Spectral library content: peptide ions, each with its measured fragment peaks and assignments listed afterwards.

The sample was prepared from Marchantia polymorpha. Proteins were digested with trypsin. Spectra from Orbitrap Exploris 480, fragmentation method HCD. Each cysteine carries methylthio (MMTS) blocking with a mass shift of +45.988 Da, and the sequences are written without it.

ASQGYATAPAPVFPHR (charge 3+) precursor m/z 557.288
<pre>
1092.587; 64 (y10)
991.541; 81 (y9)
920.508; 758 (y8)
884.508; 84
872.446; 44
823.456; 166 (y7)
813.444; 155
771.424; 456
752.419; 999 (y6)
750.337; 47 (b8)
732.331; 95 (b8-H2O)
726.411; 52
700.385; 266
686.375; 85
672.371; 117
661.291; 91 (b7-H2O)
657.354; 44
655.365; 248 (y5)
627.342; 58
601.335; 175
587.302; 189
574.259; 48
514.230; 45
507.217; 43 (b5)
488.234; 44
486.194; 61
462.195; 47
460.756; 78 (y8^2)
446.200; 45
442.191; 72
414.197; 125
409.230; 454 (y3)
403.159; 42
397.171; 43
392.202; 98 (y3-NH3)
391.199; 54
376.713; 505 (y6^2)
375.165; 88
369.175; 82
353.179; 48
344.195; 74 (PVF internal)
344.159; 47 (b4)
343.161; 186
339.238; 144
332.123; 63
331.150; 48
318.143; 72
315.165; 82
313.150; 167
312.176; 49 (y2)
298.139; 129
297.155; 106
292.128; 83 (GYA internal)
279.143; 106
273.118; 43 (SQG internal)
263.105; 196
248.159; 49
244.165; 709
242.113; 300
241.127; 61
230.077; 856
226.154; 60
226.118; 76
223.117; 155
221.091; 77
216.097; 69
213.050; 83
212.065; 71
211.143; 56
205.107; 186
202.081; 106
201.123; 96
201.086; 52
197.128; 251
193.096; 78
187.096; 119
187.071; 86
186.087; 51
185.128; 82
185.055; 80
183.148; 48
175.119; 238 (y1)
173.091; 61
169.133; 258
169.097; 235
167.091; 89
159.076; 125 (b2)
155.081; 124
149.080; 420
147.112; 155
145.096; 47
141.102; 225
141.065; 53 (b2-H2O)
136.075; 262 (immonium Y)
131.081; 128 (a2)
131.070; 627
130.086; 88
129.102; 326
129.054; 209
120.081; 163 (immonium F)
</pre>
Probability correct: 90%

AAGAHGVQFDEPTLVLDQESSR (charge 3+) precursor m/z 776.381
<pre>
1395.674; 30
1366.672; 33
1281.581; 84 (b13)
1263.571; 141 (b13-H2O)
1244.650; 175 (y11)
1227.627; 32 (y11-NH3)
1157.576; 39
1147.596; 140 (y10)
1083.483; 702 (b11)
1066.467; 28 (b11-NH3)
1065.471; 26 (b11-H2O)
1055.490; 66 (a11)
1046.547; 230 (y9)
954.442; 331 (b10)
947.458; 29
941.406; 26
933.461; 639 (y8)
933.341; 28
877.926; 48
839.415; 100 (b9)
834.495; 32
834.393; 999 (y7)
830.403; 24
817.376; 43 (y7-NH3)
816.390; 29 (y7-H2O)
813.355; 43
812.368; 64
721.309; 634 (y6)
719.333; 29
712.458; 57
704.283; 39 (y6-NH3)
692.346; 266 (b8)
688.832; 33 (b14-H2O^2)
674.836; 56
664.353; 36 (a8)
641.297; 64 (b13^2)
632.289; 92 (b13-H2O^2)
622.828; 46 (y11^2)
618.788; 62
606.282; 418 (y5)
590.775; 26 (b12^2)
589.254; 81 (y5-NH3)
588.273; 30 (y5-H2O)
564.287; 165 (b7)
542.247; 81 (b11^2)
536.292; 60 (a7)
478.225; 125 (y4)
477.723; 87 (b10^2)
465.220; 65 (b6)
445.228; 30
422.213; 40 (HGVQ internal)
417.702; 32 (y7^2)
411.260; 41 (PTLV internal)
408.199; 75 (b5)
392.144; 31 (FDE internal)
383.264; 29
380.204; 46 (a5)
374.135; 27 (FDE-H2O internal)
371.190; 37
353.180; 54
349.182; 133 (y3)
346.676; 40 (b8^2)
315.166; 27
312.191; 82 (PTL internal)
297.154; 70
294.181; 94 (PTL-H2O internal)
279.144; 48
266.185; 26
263.102; 58 (FD internal)
262.151; 47 (y2)
245.077; 41 (DE internal)
244.093; 25 (DQ internal)
241.128; 33
227.102; 41 (EP internal)
223.117; 106
213.159; 48 (LV internal)
209.092; 33 (EP-H2O internal)
205.106; 110
201.087; 44
199.107; 131 (PT internal)
187.096; 49
185.164; 89 (LV-CO internal)
181.097; 304 (PT-H2O internal)
175.118; 95 (y1)
173.092; 27
171.112; 139 (PT-CO internal)
169.133; 25
169.086; 28
167.091; 35
159.091; 24
149.087; 29
149.081; 276
147.101; 92
143.081; 42 (b2)
136.075; 28
131.070; 311
129.055; 95
126.055; 43
120.387; 36
120.080; 146 (immonium F)
</pre>
Probability correct: 99%

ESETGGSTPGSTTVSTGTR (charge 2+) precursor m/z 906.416
<pre>
1466.704; 60 (y16)
1365.657; 158 (y15)
1347.645; 15 (y15-H2O)
1308.635; 97 (y14)
1251.615; 87 (y13)
1215.592; 33
1164.583; 147 (y12)
1146.573; 14 (y12-H2O)
1120.554; 21
1063.536; 999 (y11)
1045.527; 38 (y11-H2O)
1019.507; 21
966.483; 60 (y10)
909.459; 35 (y9)
822.429; 50 (y8)
749.293; 12 (b8)
731.280; 29 (b8-H2O)
721.380; 48 (y7)
721.308; 10
715.846; 14
713.271; 52
695.262; 21
648.246; 10 (b7)
630.236; 24 (b7-H2O)
620.332; 40 (y6)
612.222; 34
608.300; 15
602.239; 15
584.230; 16
582.794; 32 (y12^2)
561.212; 12 (b6)
543.275; 11 (PGSTTV internal)
543.203; 61 (b6-H2O)
532.271; 81 (y11^2)
525.192; 25
521.267; 119 (y5)
515.208; 12
497.198; 15
486.182; 32 (b5-H2O)
468.172; 45
447.170; 16 (b4)
434.234; 26 (y4)
432.172; 16
429.159; 28 (b4-H2O)
414.161; 32
411.151; 36
404.177; 12
401.164; 11
397.136; 10
396.151; 12
393.139; 16
386.166; 21
368.155; 20
357.140; 13
346.124; 24 (b3)
345.139; 14 (ETGG internal)
333.188; 22 (y3)
328.113; 43 (b3-H2O)
327.129; 19
318.128; 19 (a3)
310.102; 25
303.129; 13 (TGGS internal)
300.118; 29
285.119; 36
282.108; 14
248.123; 14
231.097; 32 (ET internal)
217.081; 29 (b2)
216.098; 17 (TGG internal)
213.087; 15 (ET-H2O internal)
199.071; 48 (b2-H2O)
189.087; 14 (a2)
185.092; 13
181.060; 21
175.119; 25 (y1)
171.076; 20
159.076; 11 (TG internal)
</pre>
Probability correct: 99%

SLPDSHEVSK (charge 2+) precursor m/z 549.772
<pre>
1076.528; 12
956.504; 14
898.425; 541 (y8)
885.465; 16
880.411; 39 (y8-H2O)
814.431; 28
811.355; 15
801.372; 234 (y7)
784.354; 11
783.360; 17 (y7-H2O)
770.332; 27
752.318; 76
734.310; 32
686.346; 223 (y6)
668.334; 16 (y6-H2O)
665.287; 187 (PDSHEV internal)
655.267; 15
647.281; 20
637.297; 37 (b6)
599.311; 62 (y5)
598.355; 59
568.236; 36
566.219; 210 (PDSHE internal)
540.241; 17
538.225; 31
506.256; 16 (y9^2)
497.162; 12
469.167; 34 (DSHE internal)
462.255; 52 (y4)
453.209; 31 (SHEV internal)
449.716; 887 (y8^2)
444.245; 15 (y4-H2O)
440.711; 122 (y8-H2O^2)
437.177; 45 (PDSH internal)
431.705; 13
430.265; 46
419.166; 13
409.182; 26
401.190; 36 (y7^2)
391.172; 13
366.176; 12 (HEV internal)
354.140; 40 (SHE internal)
343.677; 48 (y6^2)
333.213; 41 (y3)
333.147; 16
300.118; 24 (PDS internal)
283.614; 11
267.109; 18 (HE internal)
251.067; 11
234.144; 130 (y2)
225.098; 21 (SH internal)
216.134; 35 (y2-H2O)
214.118; 43
213.087; 95 (PD internal)
201.123; 132 (b2)
197.128; 10
185.092; 60 (PD-CO internal)
173.128; 999 (a2)
169.097; 24
147.113; 91 (y1)
143.081; 47
130.086; 47 (y1-NH3)
129.102; 83 (y1-H2O)
128.107; 21
</pre>
Probability correct: 99%

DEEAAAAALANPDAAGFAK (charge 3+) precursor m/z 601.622
<pre>
1074.557; 88 (y11)
1001.472; 224
1000.475; 76
989.538; 110
972.433; 59
961.474; 228 (y10)
890.433; 214 (y9)
886.448; 84
885.446; 44
873.412; 53 (y9-NH3)
842.390; 48 (b9)
776.392; 999 (y8)
729.304; 227 (b8)
714.432; 48
711.294; 50 (b8-H2O)
679.339; 206 (y7)
663.381; 131
658.266; 385 (b7)
640.256; 64 (b7-H2O)
630.285; 65
587.231; 206 (b6)
564.313; 290 (y6)
559.248; 134 (PDAAGF internal)
542.208; 70
531.256; 75
516.313; 79
516.192; 74 (b5)
493.274; 141 (y5)
485.237; 64
471.173; 45
469.277; 53
467.225; 40
445.155; 167 (b4)
440.180; 50
428.695; 132
427.145; 56 (b4-H2O)
422.239; 212 (y4)
414.197; 73
412.182; 54 (PDAAG internal)
412.147; 46
403.230; 109
400.135; 41
398.240; 68
396.187; 70
388.699; 279 (y8^2)
374.119; 267 (b3)
365.218; 42 (y3)
356.193; 88
356.108; 70 (b3-H2O)
355.161; 50 (PDAA internal)
353.218; 49
347.171; 50 (AAGF internal)
340.112; 44
337.149; 42
328.198; 43
325.150; 90
316.150; 42
299.206; 42
285.155; 165 (AAAA internal)
284.124; 82 (PDA internal)
283.104; 57
282.181; 42
276.132; 47 (AGF internal)
272.124; 65 (EAA internal)
259.092; 49 (EE internal)
256.165; 63 (AAL internal)
254.113; 42 (EAA-H2O internal)
245.076; 562 (b2)
219.148; 56
218.150; 149 (y2)
217.081; 593 (a2)
215.139; 48
214.118; 271 (AAA internal)
213.087; 99 (PD internal)
212.103; 41 (NP internal)
211.144; 59
201.123; 193 (y2-NH3)
201.087; 55 (EA internal)
200.139; 57 (y2-H2O)
199.071; 94
195.076; 49
187.144; 195
186.087; 85 (AN internal)
185.128; 117 (AL internal)
183.149; 99
181.060; 111
175.119; 100
173.128; 327
173.092; 49 (EA-CO internal)
169.097; 68
169.060; 70
157.134; 62 (AL-CO internal)
149.081; 77
147.113; 206 (y1)
143.081; 142 (AA internal)
141.066; 67
136.076; 101
130.086; 116 (y1-NH3)
129.102; 176 (y1-H2O)
120.081; 313 (immonium F)
</pre>
Probability correct: 99%